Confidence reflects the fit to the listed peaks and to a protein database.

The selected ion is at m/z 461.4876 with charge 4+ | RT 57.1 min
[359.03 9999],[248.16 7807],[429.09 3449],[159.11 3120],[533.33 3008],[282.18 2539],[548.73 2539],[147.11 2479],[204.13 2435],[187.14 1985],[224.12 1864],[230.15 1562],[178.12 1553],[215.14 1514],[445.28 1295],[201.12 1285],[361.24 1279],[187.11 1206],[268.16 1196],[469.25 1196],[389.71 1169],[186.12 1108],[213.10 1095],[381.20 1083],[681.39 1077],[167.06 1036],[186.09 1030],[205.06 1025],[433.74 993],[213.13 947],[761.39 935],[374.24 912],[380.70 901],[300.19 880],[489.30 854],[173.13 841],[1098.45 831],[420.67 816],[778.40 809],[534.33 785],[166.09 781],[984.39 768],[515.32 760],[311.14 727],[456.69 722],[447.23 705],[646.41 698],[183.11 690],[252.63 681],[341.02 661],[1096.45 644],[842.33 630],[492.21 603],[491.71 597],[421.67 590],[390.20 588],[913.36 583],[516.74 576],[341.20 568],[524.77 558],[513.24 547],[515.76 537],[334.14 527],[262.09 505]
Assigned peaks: y1 (147.11) | a2 (173.13) | b2-H2O (183.11) | b2 (201.12) | y2-H2O (230.15) | y2 (248.16) | int(M[Oxidation]GG) (262.09) | b3-H2O (282.18) | b3 (300.19) | int(SVM[Oxidation]) (334.14) | y3 (361.24) | b4 (447.23) | y5-H2O (515.32) | y5 (533.33) | y6 (646.41) | b8 (842.33) | b9 (913.36) | b10 (984.39) | b11 (1098.45)
Best match: ISVM[Oxidation]GGEQAANVLATITK plus an aluminium ion in place of three protons (+23.958 Da), site not determined (good)
Protein match: Methylcrotonoyl-CoA carboxylase beta chain, mitochondrial (MCCC2, Q9HCC0)

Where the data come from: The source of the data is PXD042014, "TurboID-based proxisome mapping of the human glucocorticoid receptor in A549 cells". Sample origin: Homo sapiens. Protease used: trypsin. The instrument was Q Exactive HF, and the fragmentation method was HCD.